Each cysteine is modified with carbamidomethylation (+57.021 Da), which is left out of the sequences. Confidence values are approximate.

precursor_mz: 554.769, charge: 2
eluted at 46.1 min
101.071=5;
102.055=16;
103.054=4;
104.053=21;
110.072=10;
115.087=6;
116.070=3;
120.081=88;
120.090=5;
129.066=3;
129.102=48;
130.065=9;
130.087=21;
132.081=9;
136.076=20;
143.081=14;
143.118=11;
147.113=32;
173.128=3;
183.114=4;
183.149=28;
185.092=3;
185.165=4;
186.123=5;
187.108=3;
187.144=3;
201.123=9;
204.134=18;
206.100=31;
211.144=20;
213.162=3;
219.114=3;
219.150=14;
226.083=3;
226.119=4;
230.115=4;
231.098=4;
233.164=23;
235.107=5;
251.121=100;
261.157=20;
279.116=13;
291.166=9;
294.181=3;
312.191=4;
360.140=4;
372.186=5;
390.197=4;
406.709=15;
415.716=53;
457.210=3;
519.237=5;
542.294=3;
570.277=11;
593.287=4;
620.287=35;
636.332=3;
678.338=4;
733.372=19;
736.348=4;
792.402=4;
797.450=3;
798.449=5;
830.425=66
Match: MFPLTEENK
Confidence: 0.99
Formula: C49H77N11O16S
Theoretical neutral mass: 1107.5270 Da
Explained intensity: 69%
Protein's organism: Homo sapiens
Precursor neutral mass: 1107.523 Da
Order taken from the database: M1-F2
Fragment matches:
101.071=5 (none);
102.055=16 (immonium E);
103.054=4 (none);
104.053=21 (immonium M);
110.072=10 (none);
115.087=6 (none);
116.070=3 (none);
120.081=88 (immonium F);
120.090=5 (none);
129.066=3 (none);
129.102=48 (y1-H2O);
130.065=9 (none);
130.087=21 (y1-NH3);
132.081=9 (none);
136.076=20 (none);
143.081=14 (none);
143.118=11 (none);
147.113=32 (y1);
173.128=3 (none);
183.114=4 (none);
183.149=28 (internal PL-CO);
185.092=3 (none);
185.165=4 (none);
186.123=5 (none);
187.108=3 (none);
187.144=3 (none);
201.123=9 (none);
204.134=18 (none);
206.100=31 (none);
211.144=20 (internal PL);
213.162=3 (none);
219.114=3 (none);
219.150=14 (none);
226.083=3 (none);
226.119=4 (none);
230.115=4 (none);
231.098=4 (internal TE);
233.164=23 (none);
235.107=5 (none);
251.121=100 (a2);
261.157=20 (y2);
279.116=13 (b2);
291.166=9 (none);
294.181=3 (internal PLT-H2O);
312.191=4 (internal PLT);
360.140=4 (internal TEE);
372.186=5 (y3-H2O);
390.197=4 (y3);
406.709=15 (y7-H2O^2);
415.716=53 (y7^2);
457.210=3 (none);
519.237=5 (y4);
542.294=3 (none);
570.277=11 (internal PLTEE);
593.287=4 (none);
620.287=35 (y5);
636.332=3 (none);
678.338=4 (none);
733.372=19 (y6);
736.348=4 (none);
792.402=4 (none);
797.450=3 (none);
798.449=5 (none);
830.425=66 (y7)

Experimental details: The origin of the sample is Homo sapiens. The sample: method: Q Exactive, LC-MS/MS. The peptides result from digestion with trypsin. Fragmentation: HCD.